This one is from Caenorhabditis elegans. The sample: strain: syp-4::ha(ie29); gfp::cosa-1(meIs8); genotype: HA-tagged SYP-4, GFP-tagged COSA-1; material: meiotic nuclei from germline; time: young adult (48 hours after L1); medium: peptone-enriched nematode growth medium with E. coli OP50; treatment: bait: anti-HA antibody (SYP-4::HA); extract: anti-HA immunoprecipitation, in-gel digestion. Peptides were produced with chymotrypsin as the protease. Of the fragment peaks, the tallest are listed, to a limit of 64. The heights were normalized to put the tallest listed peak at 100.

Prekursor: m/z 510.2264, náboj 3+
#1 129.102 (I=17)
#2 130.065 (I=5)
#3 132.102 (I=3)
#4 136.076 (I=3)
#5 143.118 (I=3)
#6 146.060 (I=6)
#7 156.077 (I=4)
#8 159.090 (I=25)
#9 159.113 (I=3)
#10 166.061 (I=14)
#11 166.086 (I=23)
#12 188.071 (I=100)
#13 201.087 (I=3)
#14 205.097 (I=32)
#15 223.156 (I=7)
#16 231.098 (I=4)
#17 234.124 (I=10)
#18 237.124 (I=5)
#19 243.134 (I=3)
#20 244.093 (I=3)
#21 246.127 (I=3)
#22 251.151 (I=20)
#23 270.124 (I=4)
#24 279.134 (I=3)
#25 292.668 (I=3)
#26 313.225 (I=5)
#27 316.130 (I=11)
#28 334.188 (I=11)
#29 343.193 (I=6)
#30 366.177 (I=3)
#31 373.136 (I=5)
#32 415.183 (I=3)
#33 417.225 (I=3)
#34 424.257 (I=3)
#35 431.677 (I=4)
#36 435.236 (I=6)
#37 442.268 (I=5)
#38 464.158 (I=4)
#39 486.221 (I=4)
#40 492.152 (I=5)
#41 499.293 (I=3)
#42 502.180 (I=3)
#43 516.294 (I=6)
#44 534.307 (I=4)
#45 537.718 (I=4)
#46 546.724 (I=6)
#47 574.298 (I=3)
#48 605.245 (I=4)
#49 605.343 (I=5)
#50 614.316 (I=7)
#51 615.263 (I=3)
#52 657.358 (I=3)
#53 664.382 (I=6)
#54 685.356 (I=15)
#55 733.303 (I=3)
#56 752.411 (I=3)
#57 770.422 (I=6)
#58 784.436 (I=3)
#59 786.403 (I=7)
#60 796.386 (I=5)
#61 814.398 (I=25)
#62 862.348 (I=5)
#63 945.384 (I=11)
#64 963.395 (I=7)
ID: SHHQDQETEASIF (0.90)
Modified residues: none; Share of listed intensity explained: 13%; Cleavages seen: 6 of 12; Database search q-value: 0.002; Source protein: Transmembrane protein (CELE_F13D12.5, Q19393); Location: 384-396; Observed mass: 1527.657 Da; Order not shown by the fragments: S1-D5, A10-I12
Marked peaks:
m/z 166.086: y(1)
m/z 431.677: b(7)(2+)
m/z 537.718: b(9)-18(2+)
m/z 546.724: b(9)(2+)
m/z 605.245: b(5)
m/z 733.303: b(6)
m/z 862.348: b(7)
m/z 945.384: b(8)-18
m/z 963.395: b(8)